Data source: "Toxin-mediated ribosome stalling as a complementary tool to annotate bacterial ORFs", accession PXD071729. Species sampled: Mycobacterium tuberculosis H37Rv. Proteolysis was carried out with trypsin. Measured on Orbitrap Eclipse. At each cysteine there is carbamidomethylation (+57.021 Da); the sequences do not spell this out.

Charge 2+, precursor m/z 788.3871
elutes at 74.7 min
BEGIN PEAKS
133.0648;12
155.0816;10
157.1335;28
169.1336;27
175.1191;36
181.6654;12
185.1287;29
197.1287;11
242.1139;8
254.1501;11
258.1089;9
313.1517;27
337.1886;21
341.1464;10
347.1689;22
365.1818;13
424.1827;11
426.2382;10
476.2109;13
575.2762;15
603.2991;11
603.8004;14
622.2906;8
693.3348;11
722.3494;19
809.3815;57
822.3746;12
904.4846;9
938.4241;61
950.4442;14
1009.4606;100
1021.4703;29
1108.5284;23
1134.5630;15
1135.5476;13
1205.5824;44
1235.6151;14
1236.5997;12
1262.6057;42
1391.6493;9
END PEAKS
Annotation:
175.1191,y1
347.1689,y3
476.2109,y4
575.2762,y5
722.3494,y6
809.3815,y7
938.4241,y8
1009.4606,y9
1108.5284,y10
1205.5824,y11
603.2991,y11 2+
1262.6057,y12
1391.6493,y13
185.1287,b2
157.1335,a2
155.0816,int GP
169.1336,int PV-CO
197.1287,int PV
254.1501,int GPV
258.1089,int AEG
603.8004,y11 2+ isotope
Best candidate: LAEGPVAESFVEGDR
Confidence in the match: 0.99
Close rivals: none found
Molecular formula: C68H106N18O25; Calculated monoisotopic mass: 1574.7577 Da; Cleavages seen: 12 of 14; From protein: Broad-specificity linear acyl-CoA dehydrogenase FadE5 (fadE5, O53666); Residues: 48-62; Taxon: Mycobacterium tuberculosis; Order not shown by the fragments: L1-A2, G13-D14